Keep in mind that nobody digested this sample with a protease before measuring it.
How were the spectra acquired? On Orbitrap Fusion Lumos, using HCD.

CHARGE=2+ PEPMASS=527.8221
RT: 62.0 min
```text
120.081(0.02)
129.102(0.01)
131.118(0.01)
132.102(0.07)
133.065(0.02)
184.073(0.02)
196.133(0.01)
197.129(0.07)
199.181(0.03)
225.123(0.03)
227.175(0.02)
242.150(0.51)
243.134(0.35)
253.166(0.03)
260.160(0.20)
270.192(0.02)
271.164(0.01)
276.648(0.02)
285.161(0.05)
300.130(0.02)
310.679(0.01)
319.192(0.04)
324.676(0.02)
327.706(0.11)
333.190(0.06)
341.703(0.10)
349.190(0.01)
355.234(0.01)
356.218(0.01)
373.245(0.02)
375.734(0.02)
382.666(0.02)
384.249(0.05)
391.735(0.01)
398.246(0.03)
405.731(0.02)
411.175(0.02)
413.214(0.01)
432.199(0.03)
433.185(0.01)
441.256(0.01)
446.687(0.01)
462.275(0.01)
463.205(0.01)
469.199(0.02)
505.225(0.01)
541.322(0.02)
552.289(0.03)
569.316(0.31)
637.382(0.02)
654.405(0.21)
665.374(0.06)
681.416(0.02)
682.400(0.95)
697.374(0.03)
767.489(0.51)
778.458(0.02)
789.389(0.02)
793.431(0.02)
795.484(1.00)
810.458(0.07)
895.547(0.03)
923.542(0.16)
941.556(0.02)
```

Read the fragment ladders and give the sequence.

The precursor at m/z 527.8221 with charge 2+ has a neutral mass of 1053.630 Da.

y series, C-terminal end first, starting from the mass of water plus a proton (19.018):
y1 132.102: +113.084 = L/I
y2 260.160: +128.058 = Q
y3 373.245: +113.085 = L/I
y(n) 941.556: +568.311 = unidentified residues
Delta (MH+ - last y): 113.08 = L/I

From the N-terminus, the b series, with one proton (1.007) as its origin:
b2 270.192: +269.185 = a gap that could be L/I + R
b4 441.256: +171.064 = a gap that could be G + N
b5 569.316: +128.060 = Q
b6 682.400: +113.084 = L/I
b7 795.484: +113.084 = L/I
b8 923.542: +128.058 = Q
From the end of the b ladder to the whole peptide (MH+, less water): 113.08 = L/I

Given the precursor mass, the b ion at 270.192 and the y ion at 941.556 break bonds that are 156.10 apart: R

So far the sequence reads LR<171.064>QLLQL, with masses in place of the unread parts. Read L as L or I.

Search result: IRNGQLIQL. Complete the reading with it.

The gap of 171.064 is NG, calculated 171.064.
Total: 1053.629 Da calculated, 1053.630 Da from the precursor.

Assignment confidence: 0.99
Fragment matches: 132.10 y1 | 260.16 y2 | 373.25 y3 | 941.56 y8 | 270.19 b2 | 441.26 b4 | 569.32 b5 | 285.16 b5 2+ | 682.40 b6 | 341.70 b6 2+ | 795.48 b7 | 398.25 b7 2+ | 923.54 b8 | 462.28 b8 2+ | 242.15 y2-H2O | 243.13 y2-NH3 | 355.23 y3-H2O | 356.22 y3-NH3 | 253.17 b2-NH3 | 552.29 b5-NH3 | 276.65 b5-NH3 2+ | 665.37 b6-NH3 | 333.19 b6-NH3 2+ | 778.46 b7-NH3 | 541.32 a5 | 654.41 a6 | 767.49 a7 | 895.55 a8 | 199.18 internal-LI-CO | 227.18 internal-LI | 300.13 internal-NGQ | 413.21 internal-NGQL